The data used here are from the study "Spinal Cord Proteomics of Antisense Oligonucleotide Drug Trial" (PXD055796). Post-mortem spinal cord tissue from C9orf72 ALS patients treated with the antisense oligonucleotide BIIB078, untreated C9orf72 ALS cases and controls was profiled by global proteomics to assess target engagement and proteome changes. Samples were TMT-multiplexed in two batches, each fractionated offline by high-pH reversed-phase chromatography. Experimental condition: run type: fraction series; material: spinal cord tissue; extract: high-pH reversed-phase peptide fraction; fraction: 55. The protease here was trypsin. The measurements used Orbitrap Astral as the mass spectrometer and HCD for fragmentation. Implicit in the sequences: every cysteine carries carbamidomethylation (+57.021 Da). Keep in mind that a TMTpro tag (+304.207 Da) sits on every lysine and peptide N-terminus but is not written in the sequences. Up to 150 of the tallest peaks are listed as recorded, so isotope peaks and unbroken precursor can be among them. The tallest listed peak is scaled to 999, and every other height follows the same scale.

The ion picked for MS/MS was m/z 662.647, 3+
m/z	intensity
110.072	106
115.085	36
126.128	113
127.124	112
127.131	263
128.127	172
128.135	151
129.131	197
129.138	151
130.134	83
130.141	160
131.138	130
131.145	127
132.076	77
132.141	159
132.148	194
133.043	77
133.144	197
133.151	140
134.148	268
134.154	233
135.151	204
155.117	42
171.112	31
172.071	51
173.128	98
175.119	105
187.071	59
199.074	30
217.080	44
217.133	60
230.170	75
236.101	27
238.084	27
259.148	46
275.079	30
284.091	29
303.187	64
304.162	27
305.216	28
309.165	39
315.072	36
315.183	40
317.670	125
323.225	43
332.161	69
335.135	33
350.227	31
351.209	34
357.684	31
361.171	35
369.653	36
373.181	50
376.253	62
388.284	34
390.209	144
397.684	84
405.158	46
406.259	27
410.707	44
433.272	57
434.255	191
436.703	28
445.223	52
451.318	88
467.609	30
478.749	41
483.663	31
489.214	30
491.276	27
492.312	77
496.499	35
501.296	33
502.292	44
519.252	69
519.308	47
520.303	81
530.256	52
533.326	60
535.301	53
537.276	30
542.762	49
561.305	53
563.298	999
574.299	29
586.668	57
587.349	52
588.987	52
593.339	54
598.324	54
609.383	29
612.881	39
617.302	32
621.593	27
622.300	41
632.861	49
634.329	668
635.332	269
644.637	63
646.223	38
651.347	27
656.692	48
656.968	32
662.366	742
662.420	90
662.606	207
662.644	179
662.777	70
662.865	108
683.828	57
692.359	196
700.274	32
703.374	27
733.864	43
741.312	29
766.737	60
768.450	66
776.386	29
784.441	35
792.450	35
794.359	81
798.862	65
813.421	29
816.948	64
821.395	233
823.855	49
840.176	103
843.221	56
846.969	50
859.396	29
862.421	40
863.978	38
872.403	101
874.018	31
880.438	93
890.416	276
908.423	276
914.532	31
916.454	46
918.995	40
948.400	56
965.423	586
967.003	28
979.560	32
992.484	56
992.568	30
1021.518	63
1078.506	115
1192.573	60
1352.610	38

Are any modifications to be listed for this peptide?
None to report.

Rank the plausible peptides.
AGSDGESIGNCPFSQR, probability 0.99

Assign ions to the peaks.
tag reporter: 126.13
tag reporter: 127.12
tag reporter: 127.13
tag reporter: 128.13
tag reporter: 128.14
tag reporter: 129.13
tag reporter: 129.14
tag reporter: 130.13
tag reporter: 130.14
tag reporter: 131.14
tag reporter: 131.15
tag reporter: 132.14
tag reporter: 132.15
imm. C(cam): 133.04
tag reporter: 133.14
tag reporter: 133.15
tag reporter: 134.15
tag reporter: 134.15
tag reporter: 135.15
internal IG: 171.11
internal GN: 172.07
y1: 175.12
internal GE: 187.07
internal ES: 217.08
internal NC: 275.08
cleaved tag: 305.22
y5²⁺: 317.67
internal PFS: 332.16
y3-NH3: 373.18
b1: 376.25
y3: 390.21
y6²⁺: 397.68
internal CPF: 405.16
b2: 433.27
a3: 492.31
b3-H2O: 502.29
b3: 520.30
y4: 537.28
y5-NH3: 617.30
y5: 634.33
y5 iso1: 635.33
precursor-NH3³⁺: 656.97
precursor³⁺: 662.64
b5: 692.36
y6: 794.36
b6: 821.40
a7: 880.44
b7-H2O: 890.42
b7: 908.42
y8-NH3: 948.40
y8: 965.42
b8: 1021.52
y9: 1078.51
b10: 1192.57
b11: 1352.61

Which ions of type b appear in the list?
b1, b2, b3, b5, b6, b7, b8, b10 and b11.

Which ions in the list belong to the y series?
y1, y3, y4, y5, y6, y8 and y9.